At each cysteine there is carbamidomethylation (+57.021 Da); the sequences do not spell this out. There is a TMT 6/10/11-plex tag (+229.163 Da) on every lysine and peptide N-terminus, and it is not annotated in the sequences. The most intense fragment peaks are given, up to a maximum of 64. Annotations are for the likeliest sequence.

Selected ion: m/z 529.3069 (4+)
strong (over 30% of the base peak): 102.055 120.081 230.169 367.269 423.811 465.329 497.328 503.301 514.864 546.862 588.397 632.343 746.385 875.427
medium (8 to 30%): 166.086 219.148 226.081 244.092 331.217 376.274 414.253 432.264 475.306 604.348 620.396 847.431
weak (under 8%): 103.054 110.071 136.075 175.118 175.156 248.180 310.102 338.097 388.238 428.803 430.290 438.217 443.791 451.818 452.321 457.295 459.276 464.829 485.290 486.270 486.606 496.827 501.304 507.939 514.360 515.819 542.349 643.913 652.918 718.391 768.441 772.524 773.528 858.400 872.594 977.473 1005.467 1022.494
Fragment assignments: [(376.274, "y1 +K"), (367.269, "y2++ +K"), (423.811, "y3++ +L"), (497.328, "y4++ +M(ox)"), (546.862, "y5++ +V"), (620.396, "y6++ +F"), (331.217, "b1 +T"), (432.264, "b2 +T"), (503.301, "b3 +A"), (632.343, "b4 +E"), (746.385, "b5 +N"), (875.427, "b6 +E"), (1022.494, "b7 +F"), (465.329, "y4-CH4SO++"), (514.864, "y5-CH4SO++"), (588.397, "y6-CH4SO++"), (414.253, "b2-H2O"), (485.290, "b3-H2O"), (858.400, "b6-NH3"), (1005.467, "b7-NH3"), (475.306, "a3"), (604.348, "a4"), (718.391, "a5"), (847.431, "a6"), (226.081, "EN-H2O internal"), (244.092, "EN internal"), (102.055, "immonium E"), (120.081, "immonium F"), (230.169, "cleaved tag")]
Plausible peptides:
1) TTAENEFVM(ox)LKK | almost certain
Formula: C86[13C]12H163N18[15N]3O27S
Theoretical neutral mass: 2113.2062 Da
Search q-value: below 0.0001
Measured neutral mass: 2113.198 Da
Order not fixed by the main ion series: none

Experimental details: Sample species: Mus musculus. Sample conditions: material: CD4+ T cell blasts; extract: streptavidin affinity purification; mixed: p110δ-AviTag vs control pull-down, unstimulated vs TCR-stimulated. Enzymatic digestion was performed using trypsin. Acquisition: HCD on Q Exactive Plus.